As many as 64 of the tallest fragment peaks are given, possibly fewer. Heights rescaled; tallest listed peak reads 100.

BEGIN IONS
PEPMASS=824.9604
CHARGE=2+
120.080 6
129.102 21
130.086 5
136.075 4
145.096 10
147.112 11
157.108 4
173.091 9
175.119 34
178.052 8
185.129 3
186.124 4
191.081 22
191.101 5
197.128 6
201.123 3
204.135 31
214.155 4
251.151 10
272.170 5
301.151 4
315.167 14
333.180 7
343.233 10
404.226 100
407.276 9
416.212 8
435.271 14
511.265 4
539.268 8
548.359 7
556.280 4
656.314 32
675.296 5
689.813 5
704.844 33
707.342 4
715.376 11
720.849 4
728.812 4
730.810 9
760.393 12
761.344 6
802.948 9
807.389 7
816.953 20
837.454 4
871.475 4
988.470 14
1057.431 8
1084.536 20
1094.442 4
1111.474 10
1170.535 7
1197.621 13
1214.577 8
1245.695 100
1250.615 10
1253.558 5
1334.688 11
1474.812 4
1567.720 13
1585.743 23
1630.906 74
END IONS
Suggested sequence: IALHLTERPVDAASR (very high, 99%)
Molecular formula: C71H121N23O22
Mass error: +0.4 ppm
Matched intensity: 38%
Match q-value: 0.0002
Protein: Alkanesulfonate monooxygenase (ssuD1, A0ABY3YTL3)
Neutral mass: 1647.906 Da
Assignments: 404.23: y4, 1245.70: b11, 175.12: y1, 1084.54: y10-NH3, 435.27: b4, 1197.62: y11-NH3, 715.38: y7, 1334.69: y12-NH3, 407.28: a4, 548.36: b5, 1474.81: b14, 871.48: y8, 157.11: y1-H2O, 185.13: b2

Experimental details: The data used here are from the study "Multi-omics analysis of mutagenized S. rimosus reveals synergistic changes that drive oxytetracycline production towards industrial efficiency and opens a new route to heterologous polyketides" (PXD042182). Biological source: Streptomyces rimosus subsp. rimosus. The proteins had been digested by trypsin. The measurements were made on Q Exactive HF. Note that fragments of known charge are reported as if singly charged.